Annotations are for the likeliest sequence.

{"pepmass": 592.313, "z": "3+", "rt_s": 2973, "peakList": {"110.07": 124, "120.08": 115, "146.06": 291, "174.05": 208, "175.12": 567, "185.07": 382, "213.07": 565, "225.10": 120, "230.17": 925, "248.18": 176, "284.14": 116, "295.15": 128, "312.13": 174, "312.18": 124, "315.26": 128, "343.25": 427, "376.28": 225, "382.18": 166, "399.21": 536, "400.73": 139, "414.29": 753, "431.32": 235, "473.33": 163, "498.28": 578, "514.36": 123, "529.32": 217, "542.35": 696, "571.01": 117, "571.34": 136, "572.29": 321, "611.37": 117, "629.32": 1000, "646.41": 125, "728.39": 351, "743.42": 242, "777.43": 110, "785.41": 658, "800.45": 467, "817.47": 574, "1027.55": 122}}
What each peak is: immonium H at 110.07 | y1 at 175.12 | SH internal at 225.10 | tag ion at 230.17 | y2-NH3 at 295.15 | y2 at 312.18 | a1 at 315.26 | b1 at 343.25 | y3-NH3 at 382.18 | y3 at 399.21 | b2 at 414.29 | y4 at 498.28 | a3 at 514.36 | b3 at 542.35 | b4-H2O at 611.37 | y5 at 629.32 | y6 at 728.39 | b5 at 743.42 | y7 at 785.41 | b6 at 800.45
Putative peptide: (tmt)-LAQSNGW(kyn)GVMVSHR
Estimated confidence: 0.90
Mods: a TMT 6/10/11-plex tag on the N-terminus and oxidation to kynurenine on W7 | Elemental formula: C73[13C]4H124N23[15N]O22S | Theoretical neutral mass: 1773.9147 Da | Intensity explained: 65% | Bonds covered: 12 of 13 | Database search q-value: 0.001 | Order not fixed by the main ion series: S4-N5

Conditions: Species in the dataset: Homo sapiens and Mus musculus. The sample: method: TMT isobaric labelling, high pH reversed-phase fractionation, nanoLC-MS/MS DDA; fraction: fraction 3. Digestion: trypsin. Which fragmentation method? HCD.